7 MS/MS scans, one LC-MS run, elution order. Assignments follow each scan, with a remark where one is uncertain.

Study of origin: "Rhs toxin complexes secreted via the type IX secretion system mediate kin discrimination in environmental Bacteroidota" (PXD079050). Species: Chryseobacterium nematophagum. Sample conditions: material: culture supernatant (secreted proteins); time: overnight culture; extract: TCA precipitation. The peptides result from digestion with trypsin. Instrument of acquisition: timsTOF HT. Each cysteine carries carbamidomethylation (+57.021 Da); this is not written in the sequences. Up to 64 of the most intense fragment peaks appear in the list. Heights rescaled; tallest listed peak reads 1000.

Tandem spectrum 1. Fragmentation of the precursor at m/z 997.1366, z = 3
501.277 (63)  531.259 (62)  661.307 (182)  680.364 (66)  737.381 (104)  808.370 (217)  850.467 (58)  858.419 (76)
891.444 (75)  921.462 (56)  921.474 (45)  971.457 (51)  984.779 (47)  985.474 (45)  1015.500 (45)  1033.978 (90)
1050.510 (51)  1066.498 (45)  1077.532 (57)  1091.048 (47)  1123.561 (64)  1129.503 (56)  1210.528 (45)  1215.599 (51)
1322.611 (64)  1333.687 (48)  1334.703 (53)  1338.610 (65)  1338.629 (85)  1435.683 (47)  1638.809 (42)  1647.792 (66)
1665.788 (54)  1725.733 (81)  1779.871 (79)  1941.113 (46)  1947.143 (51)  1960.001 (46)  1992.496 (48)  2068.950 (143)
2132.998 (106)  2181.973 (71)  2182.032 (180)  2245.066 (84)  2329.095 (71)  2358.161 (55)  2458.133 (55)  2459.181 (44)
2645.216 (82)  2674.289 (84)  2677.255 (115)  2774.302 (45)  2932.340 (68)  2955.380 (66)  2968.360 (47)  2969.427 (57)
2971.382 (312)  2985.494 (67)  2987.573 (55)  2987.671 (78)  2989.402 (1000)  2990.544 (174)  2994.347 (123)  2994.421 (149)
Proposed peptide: WQDMALLPHSSADTLLCEIFEWNGR - fairly high
Chemical formula: C133H197N35O40S2 | Calculated mass: 2988.3898 Da | Share of listed intensity explained: 41% | Residues the ladder does not order: W1-A5, P8-L16, N23-R25
Explained peaks:
501.277 (63)(n/a)  531.259 (62)(n/a)  661.307 (182)(y5)  680.364 (66)(n/a)  737.381 (104)(n/a)  808.370 (217)(y6)  850.467 (58)(n/a)  858.419 (76)(b7)
891.444 (75)(n/a)  921.462 (56)(y7)  921.474 (45)(n/a)  971.457 (51)(n/a)  984.779 (47)(n/a)  985.474 (45)(n/a)  1015.500 (45)(n/a)  1033.978 (90)(n/a)
1050.510 (51)(y8)  1066.498 (45)(y18++)  1077.532 (57)(n/a)  1091.048 (47)(n/a)  1123.561 (64)(n/a)  1129.503 (56)(n/a)  1210.528 (45)(y9)  1215.599 (51)(n/a)
1322.611 (64)(b22++)  1333.687 (48)(n/a)  1334.703 (53)(n/a)  1338.610 (65)(n/a)  1338.629 (85)(n/a)  1435.683 (47)(n/a)  1638.809 (42)(n/a)  1647.792 (66)(n/a)
1665.788 (54)(n/a)  1725.733 (81)(n/a)  1779.871 (79)(b16)  1941.113 (46)(n/a)  1947.143 (51)(n/a)  1960.001 (46)(n/a)  1992.496 (48)(n/a)  2068.950 (143)(b18)
2132.998 (106)(n/a)  2181.973 (71)(n/a)  2182.032 (180)(b19)  2245.066 (84)(y19)  2329.095 (71)(b20)  2358.161 (55)(y20)  2458.133 (55)(b21)  2459.181 (44)(n/a)
2645.216 (82)(n/a)  2674.289 (84)(n/a)  2677.255 (115)(n/a)  2774.302 (45)(n/a)  2932.340 (68)(n/a)  2955.380 (66)(n/a)  2968.360 (47)(n/a)  2969.427 (57)(n/a)
2971.382 (312)(n/a)  2985.494 (67)(n/a)  2987.573 (55)(n/a)  2987.671 (78)(n/a)  2989.402 (1000)(precursor)  2990.544 (174)(n/a)  2994.347 (123)(n/a)  2994.421 (149)(n/a)

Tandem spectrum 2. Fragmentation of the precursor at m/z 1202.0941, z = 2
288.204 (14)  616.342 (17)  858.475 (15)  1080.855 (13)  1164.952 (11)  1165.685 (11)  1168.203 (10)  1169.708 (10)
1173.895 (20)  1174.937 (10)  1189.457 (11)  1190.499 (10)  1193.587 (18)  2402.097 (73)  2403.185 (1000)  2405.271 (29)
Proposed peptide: EAIYLEEGHMATISLEGGVDIR - low
Explained peaks:
288.204 (14)(y2)  616.342 (17)(y6)  858.475 (15)(y8)  1080.855 (13)(n/a)  1164.952 (11)(n/a)  1165.685 (11)(n/a)  1168.203 (10)(n/a)  1169.708 (10)(n/a)
1173.895 (20)(n/a)  1174.937 (10)(n/a)  1189.457 (11)(n/a)  1190.499 (10)(n/a)  1193.587 (18)(precursor-NH3++)  2402.097 (73)(n/a)  2403.185 (1000)(precursor)  2405.271 (29)(n/a)

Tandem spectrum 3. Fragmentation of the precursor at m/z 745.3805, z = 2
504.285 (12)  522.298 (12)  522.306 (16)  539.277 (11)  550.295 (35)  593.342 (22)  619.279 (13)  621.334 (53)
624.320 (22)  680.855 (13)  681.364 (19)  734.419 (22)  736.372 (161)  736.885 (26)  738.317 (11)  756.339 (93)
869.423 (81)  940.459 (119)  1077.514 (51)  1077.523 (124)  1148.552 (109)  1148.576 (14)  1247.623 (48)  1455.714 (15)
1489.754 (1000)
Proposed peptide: ELVAHAIHNQSDR - high
Chemical formula: C62H100N22O21 | Calculated mass: 1488.7433 Da | Share of listed intensity explained: 89% | Taxon: Chryseobacterium nematophagum | Residues the ladder does not order: N9-R13
Explained peaks:
504.285 (12)(n/a)  522.298 (12)(n/a)  522.306 (16)(a5)  539.277 (11)(n/a)  550.295 (35)(b5)  593.342 (22)(a6)  619.279 (13)(y5)  621.334 (53)(b6)
624.320 (22)(y11++)  680.855 (13)(y12++)  681.364 (19)(n/a)  734.419 (22)(b7)  736.372 (161)(precursor-H2O++)  736.885 (26)(n/a)  738.317 (11)(y6-H2O)  756.339 (93)(y6)
869.423 (81)(y7)  940.459 (119)(y8)  1077.514 (51)(y9)  1077.523 (124)(n/a)  1148.552 (109)(y10)  1148.576 (14)(n/a)  1247.623 (48)(y11)  1455.714 (15)(n/a)
1489.754 (1000)(precursor)

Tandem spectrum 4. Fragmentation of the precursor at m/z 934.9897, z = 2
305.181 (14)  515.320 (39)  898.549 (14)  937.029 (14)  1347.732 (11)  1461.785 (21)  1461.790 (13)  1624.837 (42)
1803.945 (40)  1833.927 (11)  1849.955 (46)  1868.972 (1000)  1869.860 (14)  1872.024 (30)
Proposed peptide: MLYNSQYANRLPIGTK - fairly high
Chemical formula: C83H133N23O24S | Calculated mass: 1867.9615 Da | Share of listed intensity explained: 87% | Residues the ladder does not order: M1-L2, S5-A8, N9-L11, P12-I13, G14-K16
Explained peaks:
305.181 (14)(y3)  515.320 (39)(y5)  898.549 (14)(y8)  937.029 (14)(n/a)  1347.732 (11)(y12)  1461.785 (21)(y13)  1461.790 (13)(n/a)  1624.837 (42)(y14)
1803.945 (40)(n/a)  1833.927 (11)(n/a)  1849.955 (46)(n/a)  1868.972 (1000)(precursor)  1869.860 (14)(n/a)  1872.024 (30)(n/a)

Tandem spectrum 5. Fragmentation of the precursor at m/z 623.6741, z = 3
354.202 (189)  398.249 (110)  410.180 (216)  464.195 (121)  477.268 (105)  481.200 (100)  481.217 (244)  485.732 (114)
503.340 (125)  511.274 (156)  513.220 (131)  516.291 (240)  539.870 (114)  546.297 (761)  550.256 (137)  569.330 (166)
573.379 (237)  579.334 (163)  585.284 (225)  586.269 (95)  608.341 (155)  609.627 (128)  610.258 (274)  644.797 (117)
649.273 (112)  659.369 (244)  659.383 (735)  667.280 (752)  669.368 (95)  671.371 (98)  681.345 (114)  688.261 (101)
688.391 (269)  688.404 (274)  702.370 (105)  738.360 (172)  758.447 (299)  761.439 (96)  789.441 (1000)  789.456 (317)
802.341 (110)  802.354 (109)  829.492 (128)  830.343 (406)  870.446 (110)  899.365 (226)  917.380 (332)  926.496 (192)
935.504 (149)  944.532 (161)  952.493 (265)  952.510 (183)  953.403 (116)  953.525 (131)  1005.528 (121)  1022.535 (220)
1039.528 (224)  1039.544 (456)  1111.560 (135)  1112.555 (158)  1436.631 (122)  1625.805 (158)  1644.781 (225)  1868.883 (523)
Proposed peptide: DLIEDLNLNAVLGSNIR - fairly high
Chemical formula: C80H137N23O28 | Calculated mass: 1868.0003 Da | Share of listed intensity explained: 18% | Taxon: Chryseobacterium nematophagum | Residues the ladder does not order: D1-D5, L6-L8, G13-R17
Explained peaks:
354.202 (189)(n/a)  398.249 (110)(n/a)  410.180 (216)(n/a)  464.195 (121)(n/a)  477.268 (105)(n/a)  481.200 (100)(n/a)  481.217 (244)(n/a)  485.732 (114)(n/a)
503.340 (125)(n/a)  511.274 (156)(n/a)  513.220 (131)(n/a)  516.291 (240)(n/a)  539.870 (114)(n/a)  546.297 (761)(y5)  550.256 (137)(n/a)  569.330 (166)(n/a)
573.379 (237)(n/a)  579.334 (163)(n/a)  585.284 (225)(n/a)  586.269 (95)(b5)  608.341 (155)(n/a)  609.627 (128)(n/a)  610.258 (274)(n/a)  644.797 (117)(n/a)
649.273 (112)(n/a)  659.369 (244)(n/a)  659.383 (735)(y6)  667.280 (752)(n/a)  669.368 (95)(n/a)  671.371 (98)(n/a)  681.345 (114)(b6-H2O)  688.261 (101)(n/a)
688.391 (269)(n/a)  688.404 (274)(n/a)  702.370 (105)(n/a)  738.360 (172)(n/a)  758.447 (299)(y7)  761.439 (96)(n/a)  789.441 (1000)(n/a)  789.456 (317)(n/a)
802.341 (110)(n/a)  802.354 (109)(n/a)  829.492 (128)(y8)  830.343 (406)(n/a)  870.446 (110)(n/a)  899.365 (226)(n/a)  917.380 (332)(n/a)  926.496 (192)(b8)
935.504 (149)(n/a)  944.532 (161)(n/a)  952.493 (265)(n/a)  952.510 (183)(n/a)  953.403 (116)(n/a)  953.525 (131)(n/a)  1005.528 (121)(n/a)  1022.535 (220)(n/a)
1039.528 (224)(n/a)  1039.544 (456)(n/a)  1111.560 (135)(b10)  1112.555 (158)(b10 13C)  1436.631 (122)(n/a)  1625.805 (158)(n/a)  1644.781 (225)(n/a)  1868.883 (523)(n/a)

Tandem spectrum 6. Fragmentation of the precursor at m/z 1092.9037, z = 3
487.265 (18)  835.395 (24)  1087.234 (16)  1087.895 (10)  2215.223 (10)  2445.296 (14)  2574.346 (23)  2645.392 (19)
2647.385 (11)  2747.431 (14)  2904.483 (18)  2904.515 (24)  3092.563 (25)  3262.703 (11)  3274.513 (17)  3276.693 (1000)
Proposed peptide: LAGMTGTAETEAGELWEIYKLDVVVIPTNR - low
Explained peaks:
487.265 (18)(y4)  835.395 (24)(n/a)  1087.234 (16)(precursor-NH3+++)  1087.895 (10)(n/a)  2215.223 (10)(y19)  2445.296 (14)(y21)  2574.346 (23)(y22)  2645.392 (19)(y23)
2647.385 (11)(n/a)  2747.431 (14)(n/a)  2904.483 (18)(y26)  2904.515 (24)(n/a)  3092.563 (25)(y28)  3262.703 (11)(n/a)  3274.513 (17)(n/a)  3276.693 (1000)(precursor)

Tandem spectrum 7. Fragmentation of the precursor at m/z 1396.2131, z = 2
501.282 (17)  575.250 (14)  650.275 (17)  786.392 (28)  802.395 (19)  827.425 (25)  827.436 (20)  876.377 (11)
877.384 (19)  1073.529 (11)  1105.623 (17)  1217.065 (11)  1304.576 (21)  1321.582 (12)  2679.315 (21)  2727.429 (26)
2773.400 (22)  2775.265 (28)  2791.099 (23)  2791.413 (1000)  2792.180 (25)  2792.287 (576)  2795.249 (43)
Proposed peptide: IGM[Oxidation]GTSSPEPSAILDLTSTNLGFLTPR - low
Explained peaks:
501.282 (17)(n/a)  575.250 (14)(n/a)  650.275 (17)(b7)  786.392 (28)(n/a)  802.395 (19)(n/a)  827.425 (25)(n/a)  827.436 (20)(n/a)  876.377 (11)(b9)
877.384 (19)(n/a)  1073.529 (11)(n/a)  1105.623 (17)(n/a)  1217.065 (11)(n/a)  1304.576 (21)(n/a)  1321.582 (12)(n/a)  2679.315 (21)(n/a)  2727.429 (26)(n/a)
2773.400 (22)(n/a)  2775.265 (28)(n/a)  2791.099 (23)(n/a)  2791.413 (1000)(precursor)  2792.180 (25)(n/a)  2792.287 (576)(n/a)  2795.249 (43)(n/a)